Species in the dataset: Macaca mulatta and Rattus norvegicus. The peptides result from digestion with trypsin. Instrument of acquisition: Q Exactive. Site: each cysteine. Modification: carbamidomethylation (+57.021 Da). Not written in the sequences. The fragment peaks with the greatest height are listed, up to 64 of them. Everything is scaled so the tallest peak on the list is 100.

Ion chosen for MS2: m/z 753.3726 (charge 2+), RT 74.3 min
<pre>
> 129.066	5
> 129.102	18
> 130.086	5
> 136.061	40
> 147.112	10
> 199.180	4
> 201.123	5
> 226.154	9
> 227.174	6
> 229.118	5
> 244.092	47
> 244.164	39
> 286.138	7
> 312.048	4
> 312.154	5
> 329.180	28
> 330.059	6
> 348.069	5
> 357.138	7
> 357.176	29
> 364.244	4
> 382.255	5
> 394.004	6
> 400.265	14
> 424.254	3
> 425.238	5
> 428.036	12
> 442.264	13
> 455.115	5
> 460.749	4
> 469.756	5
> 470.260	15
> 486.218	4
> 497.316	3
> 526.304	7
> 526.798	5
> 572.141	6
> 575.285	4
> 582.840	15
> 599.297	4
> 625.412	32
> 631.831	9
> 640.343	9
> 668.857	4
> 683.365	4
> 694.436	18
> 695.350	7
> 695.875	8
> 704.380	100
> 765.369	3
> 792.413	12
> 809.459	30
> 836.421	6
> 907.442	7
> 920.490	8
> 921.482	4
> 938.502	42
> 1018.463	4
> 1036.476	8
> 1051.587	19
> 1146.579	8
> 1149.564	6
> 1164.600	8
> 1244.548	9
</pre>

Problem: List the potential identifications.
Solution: AGDLLEDS[Phospho]PKRPK
Chance of being right: 99%

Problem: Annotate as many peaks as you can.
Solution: y1 = 147.112; y2 = 244.164; y3 = 400.265; y5 = 625.412; y6 = 792.413; y7 = 907.442; y8 = 1036.476; y9 = 1149.564; y9(2+) = 575.285; y10(2+) = 631.831; b2 = 129.066; b3 = 244.092; b4 = 357.176; b5 = 470.260; b6 = 599.297; y1-H2O = 129.102; y1-NH3 = 130.086; y2-H2O = 226.154; y3-H2O = 382.255; y6-H3PO4 = 694.436; y7-H3PO4 = 809.459; y8-H3PO4 = 938.502; y8-H2O = 1018.463; y8-H3PO4(2+) = 469.756; y9-H3PO4 = 1051.587; y9-H3PO4(2+) = 526.304; y10-H3PO4(2+) = 582.840; y12-H3PO4(2+) = 668.857; b11-H3PO4 = 1164.600; b11-H2O = 1244.548; a4 = 329.180; a5 = 442.264; p-H3PO4(2+) = 704.380; internal-LL-CO = 199.180; internal-DL-CO = 201.123; internal-LL = 227.174; internal-DL = 229.118; internal-GDL = 286.138